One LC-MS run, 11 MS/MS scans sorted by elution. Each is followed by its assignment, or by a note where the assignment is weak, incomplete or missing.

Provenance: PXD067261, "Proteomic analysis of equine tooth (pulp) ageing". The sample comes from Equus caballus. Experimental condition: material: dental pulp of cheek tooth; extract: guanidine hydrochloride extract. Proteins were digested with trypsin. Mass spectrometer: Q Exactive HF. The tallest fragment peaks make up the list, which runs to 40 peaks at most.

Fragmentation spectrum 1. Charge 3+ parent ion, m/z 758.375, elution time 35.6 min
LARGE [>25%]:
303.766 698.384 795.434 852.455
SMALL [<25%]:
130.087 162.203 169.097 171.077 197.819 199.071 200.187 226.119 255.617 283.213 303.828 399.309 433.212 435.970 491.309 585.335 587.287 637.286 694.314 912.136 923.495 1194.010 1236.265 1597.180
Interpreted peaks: no ion series assigned
Peptide call: no peptide assigned

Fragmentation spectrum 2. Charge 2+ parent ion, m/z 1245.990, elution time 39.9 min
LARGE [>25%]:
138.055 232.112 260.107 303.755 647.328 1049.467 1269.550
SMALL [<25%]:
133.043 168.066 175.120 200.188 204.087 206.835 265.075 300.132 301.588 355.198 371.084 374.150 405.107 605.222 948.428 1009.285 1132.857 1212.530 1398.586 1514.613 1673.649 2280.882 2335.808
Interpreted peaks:
y1: 175.120
y5: 647.328
y8: 948.428
y9: 1049.467
y10: 1212.530
y11: 1269.550
y12: 1398.586
y14: 1673.649
b2: 260.107
b3: 374.150
a1: 133.043
a2: 232.112
NGQ internal: 300.132
C(cam)DE internal: 405.107
Peptide call: C(cam)VNGQC(cam)VC(cam)DEGYTGEDC(cam)AQLR (confidence 99%)

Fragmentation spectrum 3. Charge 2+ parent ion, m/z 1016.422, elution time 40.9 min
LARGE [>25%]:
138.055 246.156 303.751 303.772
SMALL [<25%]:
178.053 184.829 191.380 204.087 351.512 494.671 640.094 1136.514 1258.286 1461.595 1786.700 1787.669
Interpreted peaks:
y2: 246.156
b14: 1786.700
Peptide call: FTFEEAEEEC(cam)ENRDAR (confidence 60%)

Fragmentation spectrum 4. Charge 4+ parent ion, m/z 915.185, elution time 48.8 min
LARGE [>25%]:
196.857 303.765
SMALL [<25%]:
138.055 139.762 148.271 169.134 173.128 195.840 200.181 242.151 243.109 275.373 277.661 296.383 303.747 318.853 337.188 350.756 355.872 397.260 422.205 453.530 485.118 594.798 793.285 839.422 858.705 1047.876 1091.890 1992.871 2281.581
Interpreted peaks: no ion series assigned
Peptide call: none found

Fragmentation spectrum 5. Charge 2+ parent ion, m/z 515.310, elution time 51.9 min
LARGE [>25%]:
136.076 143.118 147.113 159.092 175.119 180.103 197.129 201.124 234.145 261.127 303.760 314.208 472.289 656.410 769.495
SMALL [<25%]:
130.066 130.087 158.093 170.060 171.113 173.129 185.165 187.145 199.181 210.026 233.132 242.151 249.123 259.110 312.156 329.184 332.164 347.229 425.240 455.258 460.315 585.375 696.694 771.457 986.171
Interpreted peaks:
y1: 175.119
y4: 472.289
y5: 585.375
y6: 656.410
y7: 769.495
b2: 261.127
y1-NH3: 158.093
y4-NH3: 455.258
b2-CH4SO: 197.129
a2: 233.132
M(ox)LA internal: 332.164
Peptide call: IM(ox)LALPTVR (confidence 99%)

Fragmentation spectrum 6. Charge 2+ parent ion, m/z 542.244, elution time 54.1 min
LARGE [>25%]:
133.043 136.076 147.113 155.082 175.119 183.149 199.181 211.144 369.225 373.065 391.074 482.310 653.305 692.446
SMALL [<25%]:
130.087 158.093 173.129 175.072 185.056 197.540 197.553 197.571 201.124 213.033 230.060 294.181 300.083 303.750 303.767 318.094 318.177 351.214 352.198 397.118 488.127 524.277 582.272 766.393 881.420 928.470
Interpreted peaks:
y1: 175.119
y4: 582.272
y5: 653.305
y6: 766.393
y7: 881.420
b3: 318.094
y1-NH3: 158.093
b2-H2O: 185.056
b3-H2O: 300.083
a2: 175.072
Peptide call: DSDLAEFMR (confidence 99%)

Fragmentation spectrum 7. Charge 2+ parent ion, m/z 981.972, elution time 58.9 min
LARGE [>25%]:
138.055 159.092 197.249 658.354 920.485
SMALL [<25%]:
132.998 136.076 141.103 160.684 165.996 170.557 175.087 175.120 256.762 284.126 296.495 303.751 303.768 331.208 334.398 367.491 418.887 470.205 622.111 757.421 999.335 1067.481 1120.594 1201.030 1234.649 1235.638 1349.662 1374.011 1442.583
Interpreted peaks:
y1: 175.120
y3: 331.208
y6: 658.354
y7: 757.421
y8: 920.485
y10: 1120.594
y11: 1234.649
y12: 1349.662
DPA internal: 284.126
DPAW internal: 470.205
imm. Y: 136.076
imm. W: 159.092
Peptide call: GSDPAWDNSLYVPTEVGR (confidence 90%)

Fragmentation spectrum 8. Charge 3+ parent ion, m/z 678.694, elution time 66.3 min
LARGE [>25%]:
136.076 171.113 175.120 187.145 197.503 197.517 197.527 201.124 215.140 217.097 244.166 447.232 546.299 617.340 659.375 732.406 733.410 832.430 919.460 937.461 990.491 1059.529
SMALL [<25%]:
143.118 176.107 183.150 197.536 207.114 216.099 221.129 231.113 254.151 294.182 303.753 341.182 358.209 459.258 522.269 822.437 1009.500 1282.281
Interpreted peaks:
y1: 175.120
y4: 447.232
y5: 546.299
y6: 617.340
y8: 832.430
y9: 919.460
y10: 990.491
b2: 171.113
a2: 143.118
Peptide call: LGNDFLGITLASSQAVSNAR (confidence 90%)

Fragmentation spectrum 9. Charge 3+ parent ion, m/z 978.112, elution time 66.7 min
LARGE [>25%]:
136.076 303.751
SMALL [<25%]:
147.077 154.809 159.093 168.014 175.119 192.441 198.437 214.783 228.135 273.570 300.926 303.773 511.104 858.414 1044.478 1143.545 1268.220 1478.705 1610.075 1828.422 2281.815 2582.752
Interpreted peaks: no ion series assigned
Peptide call: not identified

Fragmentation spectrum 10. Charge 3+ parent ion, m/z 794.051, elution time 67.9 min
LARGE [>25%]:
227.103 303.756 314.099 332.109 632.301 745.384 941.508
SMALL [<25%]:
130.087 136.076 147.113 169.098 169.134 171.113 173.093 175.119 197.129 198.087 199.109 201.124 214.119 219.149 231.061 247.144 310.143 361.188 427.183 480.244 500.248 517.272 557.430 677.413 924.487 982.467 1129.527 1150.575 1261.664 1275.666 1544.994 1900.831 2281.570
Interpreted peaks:
y1: 147.113
y4: 517.272
y5: 632.301
y6: 745.384
y8: 941.508
b2: 231.061
b3: 332.109
y1-NH3: 130.087
y4-NH3: 500.248
y8-NH3: 924.487
b3-H2O: 314.099
b4-H2O: 427.183
PV-CO internal: 169.134
AT internal: 173.093
PV internal: 197.129
VT internal: 201.124
Peptide call: DDTIMATGSEVTAFPVLDQNQK (confidence 90%)

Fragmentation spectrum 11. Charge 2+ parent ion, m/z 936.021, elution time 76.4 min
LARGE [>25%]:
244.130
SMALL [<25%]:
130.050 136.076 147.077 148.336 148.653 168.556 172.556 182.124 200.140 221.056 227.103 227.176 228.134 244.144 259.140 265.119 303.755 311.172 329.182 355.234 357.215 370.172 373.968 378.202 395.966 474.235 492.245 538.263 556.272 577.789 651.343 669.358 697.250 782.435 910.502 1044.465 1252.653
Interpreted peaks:
y1: 147.077
y2: 244.130
y3: 357.215
b2: 228.134
b3: 329.182
b4: 492.245
y1-NH3: 130.050
y2-NH3: 227.103
b3-H2O: 311.172
b4-H2O: 474.235
a2: 200.140
LL internal: 227.176
TY internal: 265.119
LLQ internal: 355.234
PSGQ internal: 370.172
ITY internal: 378.202
PSGQSV internal: 556.272
imm. Y: 136.076
Peptide call: NITYLPSGQSVLLQLPQ (confidence 90%)